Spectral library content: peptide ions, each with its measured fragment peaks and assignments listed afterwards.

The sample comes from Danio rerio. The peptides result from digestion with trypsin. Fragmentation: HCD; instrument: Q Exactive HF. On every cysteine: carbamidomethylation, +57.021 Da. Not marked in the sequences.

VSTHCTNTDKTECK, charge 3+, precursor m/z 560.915
[110.07,0.458] (imm(H))
[129.10,1.000] (y1-H2O)
[130.09,0.210] (y1-NH3)
[133.04,0.139] (imm(C(cam)))
[141.10,0.210]
[147.11,0.409] (y1)
[159.11,0.400] (a2)
[175.12,0.231]
[187.11,0.321] (b2)
[213.89,0.274]
[226.12,0.116]
[239.11,0.250] (internal TH)
[260.20,0.177]
[270.15,0.140] (b3-H2O)
[274.19,0.124]
[275.19,0.137]
[284.13,0.147] (b5-H2O 2+)
[289.13,0.101] (y2-H2O)
[298.10,0.179] (internal HC)
[302.14,0.332]
[307.14,0.906] (y2)
[308.14,0.097]
[324.66,0.103] (y5-NH3 2+)
[333.17,0.181] (y5 2+)
[361.24,0.290]
[369.21,0.099]
[390.68,0.103] (y6 2+)
[397.21,0.305]
[418.18,0.136] (y3-H2O)
[436.19,0.145] (y3)
[465.20,0.606] (y11 3+)
[478.53,0.111]
[492.88,0.271]
[498.88,0.539] (y12 3+)
[508.28,0.140]
[516.22,0.166]
[519.22,0.099] (y4-H2O)
[521.89,0.216]
[527.89,0.783] (y13 3+)
[537.23,0.655] (y4)
[543.31,0.211]
[548.75,0.115] (y9 2+)
[549.24,0.136]
[554.91,0.195] (precursor-H2O 3+)
[555.25,0.229] (precursor-H2O 3+ isotope)
[619.76,0.122] (y10-H2O 2+)
[620.26,0.150] (y10-NH3 2+)
[628.77,0.574] (y10 2+)
[665.33,0.424] (y5)
[688.29,0.182] (y11-H2O 2+)
[697.30,0.899] (y11 2+)
[701.27,0.104]
[747.82,0.414] (y12 2+)
[780.36,0.312] (y6)
[782.32,0.240] (b7-H2O)
[791.34,0.652] (y13 2+)
[800.34,0.104] (b7)
[881.40,0.134] (y7)
[917.35,0.115]
[995.45,0.131] (y8)
[1016.41,0.164] (b9)
[1096.49,0.192] (y9)
[1256.54,0.261]
[1257.52,0.106]
Assignment confidence: high, 99%

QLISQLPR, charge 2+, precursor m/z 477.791
[110.07,0.185]
[120.07,0.077]
[120.08,0.194]
[129.10,1.000]
[130.07,0.108]
[130.09,0.122]
[136.08,0.195]
[143.12,0.140]
[147.11,0.156]
[157.13,0.113]
[171.11,0.068]
[175.12,0.143] (y1)
[181.10,0.053]
[183.15,0.179]
[185.13,0.067]
[187.14,0.052]
[196.14,0.124]
[197.13,0.094]
[200.14,0.086]
[204.14,0.086]
[211.14,0.134]
[213.02,0.251]
[214.15,0.092] (a2)
[215.14,0.095]
[224.14,0.101] (b2-H2O)
[240.17,0.052]
[242.15,0.077] (b2)
[243.13,0.057]
[272.17,0.081] (y2)
[281.63,0.066]
[282.13,0.085]
[282.63,0.084]
[283.14,0.114]
[288.20,0.115]
[301.45,0.061]
[308.17,0.079]
[385.26,0.055] (y3)
[392.73,0.068]
[416.30,0.308]
[425.20,0.079]
[437.70,0.073]
[442.26,0.066] (b4)
[452.29,0.054]
[468.79,0.250] (precursor-H2O 2+)
[494.27,0.113]
[494.77,0.202]
[513.31,0.068] (y4)
[531.32,0.077]
[548.32,0.171]
[562.26,0.097]
[564.26,0.065]
[600.35,0.315] (y5)
[646.35,0.213]
[647.37,0.161]
[652.40,0.065]
[670.42,0.079]
[713.43,0.287] (y6)
[768.38,0.073]
[769.38,0.175]
[777.39,0.136]
[778.39,0.188]
[784.45,0.080]
[891.49,0.052]
[988.53,0.065]
Assignment confidence: high, 99%

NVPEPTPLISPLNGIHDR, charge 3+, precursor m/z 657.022
[110.07,0.363] (imm(H))
[120.08,0.361]
[127.09,0.125]
[129.10,0.207]
[130.07,0.080]
[133.04,0.077]
[136.08,0.301]
[141.10,0.109]
[143.12,0.071]
[147.11,0.122]
[161.05,0.082]
[169.10,0.227]
[171.11,0.167]
[175.12,0.197] (y1)
[183.15,0.182]
[185.09,0.079]
[185.17,0.077]
[186.12,1.000] (a2)
[199.11,0.436]
[201.12,0.126]
[203.10,0.094]
[211.11,0.145]
[211.14,0.214]
[214.12,0.296] (b2)
[227.10,0.457]
[233.17,0.125]
[261.16,0.099]
[288.21,0.074]
[301.44,0.195]
[324.23,0.113] (internal PLI)
[338.20,0.083]
[378.58,0.076]
[407.19,0.098]
[409.24,0.108] (internal PTPL)
[425.20,0.215] (internal PEPT)
[461.25,0.156] (y8 2+)
[500.29,0.146]
[504.76,0.097] (y9 2+)
[545.27,0.123]
[587.28,0.097]
[597.31,0.110] (y5)
[635.34,0.149] (internal PEPTPL)
[637.35,0.103]
[666.38,0.544] (y12 2+)
[667.37,0.086]
[711.36,0.160] (y6)
[712.35,0.105]
[716.90,0.079] (y13 2+)
[720.84,0.096]
[765.42,0.159] (y14 2+)
[765.92,0.200] (y14 2+ isotope)
[878.47,0.109] (y16 2+)
[918.47,0.083]
[921.49,0.436] (y8)
[970.44,0.155]
[1008.53,0.421] (y9)
[1009.52,0.340]
[1052.49,0.202]
[1331.74,0.251] (y12)
[1332.73,0.273] (y12 isotope)
Assignment confidence: high, 99%

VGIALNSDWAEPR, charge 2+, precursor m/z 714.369
[110.07,0.111]
[120.08,0.464]
[129.10,0.214] (a2)
[136.08,0.100]
[143.12,0.152] (internal GI-CO)
[147.11,0.100]
[157.10,0.091] (b2)
[157.13,0.135] (internal IA-CO)
[159.09,0.077] (imm(W))
[171.11,0.078] (internal GI)
[171.15,0.084]
[173.13,0.270]
[175.12,0.189] (y1)
[185.13,0.172] (internal IA)
[185.17,0.361]
[199.15,0.083]
[201.12,0.096]
[213.16,0.571]
[215.14,0.135]
[217.13,0.277]
[234.15,0.078]
[242.15,0.273] (internal GIA)
[243.13,0.162]
[245.13,0.277]
[263.14,0.136]
[270.18,0.375] (b3)
[272.17,0.766] (y2)
[312.23,0.348]
[313.22,0.166] (a4)
[341.22,0.351] (b4)
[355.23,0.097] (internal GIAL)
[359.17,0.135]
[369.20,0.575]
[401.22,0.099] (y3)
[411.30,0.073]
[426.31,0.122]
[443.27,0.075]
[472.26,0.102] (y4)
[522.24,0.084]
[558.80,0.077]
[571.32,0.139]
[641.31,0.255] (y5-NH3)
[647.29,0.226]
[658.33,0.384] (y5)
[706.33,0.076]
[757.38,0.227]
[760.37,0.230]
[773.36,0.172] (y6)
[840.94,0.075]
[860.39,0.451] (y7)
[870.47,0.229]
[897.48,0.090]
[923.44,0.197]
[957.42,0.116]
[974.44,1.000] (y8)
[1017.54,0.395]
[1037.49,0.273]
[1068.61,0.075]
[1087.52,0.586] (y9)
[1116.61,0.198]
[1158.56,0.519] (y10)
[1184.54,0.203]
[1215.68,0.132]
[1328.67,0.088] (y12)
Assignment confidence: high, 99%

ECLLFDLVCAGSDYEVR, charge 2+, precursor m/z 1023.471
[110.07,0.101]
[120.08,0.218] (imm(F))
[129.10,0.157]
[130.09,0.061]
[133.04,0.060] (imm(C(cam)))
[133.06,0.067]
[136.08,0.112] (imm(Y))
[147.11,0.145]
[159.09,0.081]
[169.10,0.061]
[175.12,0.192] (y1)
[184.07,0.083]
[185.13,0.066]
[187.11,0.074]
[199.18,0.078] (internal LL-CO)
[212.10,0.063]
[227.17,0.080] (internal LL)
[242.15,0.111]
[260.20,0.057]
[261.16,0.104] (internal LF)
[266.15,0.072]
[272.07,0.213] (b2-H2O)
[274.12,0.110] (internal CL)
[274.19,0.141] (y2)
[290.08,0.368] (b2)
[294.14,0.133]
[301.42,0.101]
[312.16,0.256]
[357.16,0.092]
[376.19,0.121] (internal LFD)
[385.15,0.511] (b3-H2O)
[387.21,0.097] (internal CLL)
[403.17,0.625] (b3)
[403.23,0.078] (y3)
[488.25,0.065] (a4)
[498.24,0.207] (b4-H2O)
[516.25,0.178] (b4)
[566.29,0.211] (y4)
[635.33,0.057]
[663.32,0.127] (b5)
[681.32,0.064] (y5)
[760.33,0.084] (b6-H2O)
[768.35,0.117] (y6)
[778.35,0.142] (b6)
[825.38,0.450] (y7)
[832.40,0.059]
[891.43,0.087] (b7)
[892.44,0.063]
[896.41,0.371] (y8)
[1015.01,0.069]
[1015.49,0.072]
[1039.43,0.088]
[1056.44,1.000] (y9)
[1095.51,0.073]
[1155.51,0.664] (y10)
[1157.51,0.075]
[1168.56,0.066]
[1266.65,0.058]
[1268.60,0.382] (y11)
[1366.57,0.061]
[1383.63,0.512] (y12)
[1530.69,0.647] (y13)
[1643.80,0.198]
[1644.76,0.165]
Assignment confidence: high, 99%

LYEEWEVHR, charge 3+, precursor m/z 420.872
[110.07,0.145] (imm(H))
[120.07,0.084]
[120.08,0.502]
[129.10,0.227]
[130.07,0.131]
[130.09,0.089]
[136.08,1.000] (imm(Y))
[147.11,0.227]
[159.09,0.386] (imm(W))
[173.13,0.129]
[175.12,0.363] (y1)
[194.87,0.076]
[201.12,0.088]
[231.10,0.098]
[246.13,0.071]
[249.16,0.329] (a2)
[265.12,0.207] (internal YE-CO)
[274.12,0.120]
[293.11,0.185] (internal YE)
[295.15,0.100] (y2-NH3)
[301.45,0.146]
[307.14,0.183]
[312.18,0.202] (y2)
[363.23,0.083]
[411.25,0.239] (y3)
[419.20,0.114] (y6-H2O 2+)
[483.73,0.165] (y7-H2O 2+)
[540.29,0.323] (y4)
[672.41,0.090]
[683.56,0.081]
[726.37,0.345] (y5)
[855.41,0.226] (y6)
[923.51,0.083]
Assignment confidence: high, 99%